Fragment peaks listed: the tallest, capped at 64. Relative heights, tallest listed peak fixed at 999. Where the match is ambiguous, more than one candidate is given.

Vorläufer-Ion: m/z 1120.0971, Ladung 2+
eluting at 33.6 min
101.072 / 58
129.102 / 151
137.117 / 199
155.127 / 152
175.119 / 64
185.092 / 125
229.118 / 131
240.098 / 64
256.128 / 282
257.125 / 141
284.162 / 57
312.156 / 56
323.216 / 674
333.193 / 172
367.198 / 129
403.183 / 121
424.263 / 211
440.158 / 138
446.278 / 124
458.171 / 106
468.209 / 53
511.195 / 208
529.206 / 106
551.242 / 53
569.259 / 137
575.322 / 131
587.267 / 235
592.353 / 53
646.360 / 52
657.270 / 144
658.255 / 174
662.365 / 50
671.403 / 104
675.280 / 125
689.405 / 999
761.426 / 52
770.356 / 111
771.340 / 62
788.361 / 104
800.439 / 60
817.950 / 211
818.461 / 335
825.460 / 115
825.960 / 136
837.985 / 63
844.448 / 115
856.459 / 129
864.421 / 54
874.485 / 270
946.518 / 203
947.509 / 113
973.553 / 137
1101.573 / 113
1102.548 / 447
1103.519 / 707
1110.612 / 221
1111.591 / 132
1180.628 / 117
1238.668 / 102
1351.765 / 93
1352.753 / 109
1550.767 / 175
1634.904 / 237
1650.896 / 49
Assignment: SSVETTPSVIQHVGQPPATPAK(+8) - 99%
PTMs: a heavy SILAC label on K22
Theoretical neutral mass: 2238.1736 Da
Precursor mass error: +2.7 ppm
Bonds covered: 12 of 21
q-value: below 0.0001
Protein: BCL-6 corepressor (BCOR, Q6W2J9)
Residues: 586-607
Order not shown by the fragments: S1-E4, P7-V9, G14-Q15, P17-A18, P20-A21
Matched peaks:
101.07 imm Q
137.12 y1-18
155.13 y1
185.09 internal-PS
229.12 internal-VE
256.13 b3-18
284.16 internal-PSV
323.22 y3
367.20 internal-PPAT
403.18 b4
424.26 y4
575.32 y6-17
587.27 b6-18
592.35 y6
689.41 y7
800.44 y8-17
817.95 y16^2
874.49 y9
973.55 y10
1110.61 y11
1238.67 y12
1351.77 y13
1550.77 b15
1634.90 y16

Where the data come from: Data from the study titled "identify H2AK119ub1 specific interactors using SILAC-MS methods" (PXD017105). Taxon: Homo sapiens. Experimental condition: strain: HEK293T; material: nuclear extract pull-down; extract: mononucleosome pull-down, in-gel digest; bait: H2AK119ub1 mononucleosome and unmodified H2A mononucleosome mixed. Proteins were digested with trypsin. The peptide ions were fragmented by HCD; the mass spectrometer was Q Exactive.